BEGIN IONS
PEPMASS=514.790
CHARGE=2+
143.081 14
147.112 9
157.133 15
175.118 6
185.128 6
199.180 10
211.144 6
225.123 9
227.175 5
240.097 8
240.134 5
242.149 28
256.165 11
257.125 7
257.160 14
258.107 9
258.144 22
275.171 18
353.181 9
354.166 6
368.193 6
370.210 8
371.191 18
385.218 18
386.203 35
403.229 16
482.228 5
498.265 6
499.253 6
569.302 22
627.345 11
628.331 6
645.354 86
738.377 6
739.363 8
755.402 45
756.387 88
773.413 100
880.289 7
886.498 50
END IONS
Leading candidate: AAIQELQQK
Match confidence: 0.99
Modified residues: none
Monoisotopic mass: 1027.5662 Da
Intensity explained: 86%
Measured neutral mass: 1027.565 Da
Residues the ladder does not order: E5-L6
Assigned peaks:
143.081	b2
147.112	y1
157.133	AI-CO internal
185.128	AI internal
240.097	QE-H2O internal
242.149	IQ internal
256.165	b3
257.125	QQ internal
257.160	y2-H2O
258.107	QE internal
258.144	y2-NH3
275.171	y2
353.181	IQE-H2O internal
370.210	LQQ internal
371.191	IQE internal
385.218	y3-H2O
386.203	y3-NH3
403.229	y3
499.253	QELQ internal
627.345	y5-H2O
628.331	y5-NH3
645.354	y5
755.402	y6-H2O
756.387	y6-NH3
773.413	y6
886.498	y7

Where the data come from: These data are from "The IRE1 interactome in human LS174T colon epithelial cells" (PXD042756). Sample source (organism): Homo sapiens. The sample: strain: LS174T; material: colon epithelial cell line. Digestion: trypsin. Instrument used: Q Exactive. Multiply charged fragments may be listed at their singly charged m/z, since the data were charge-deconvoluted.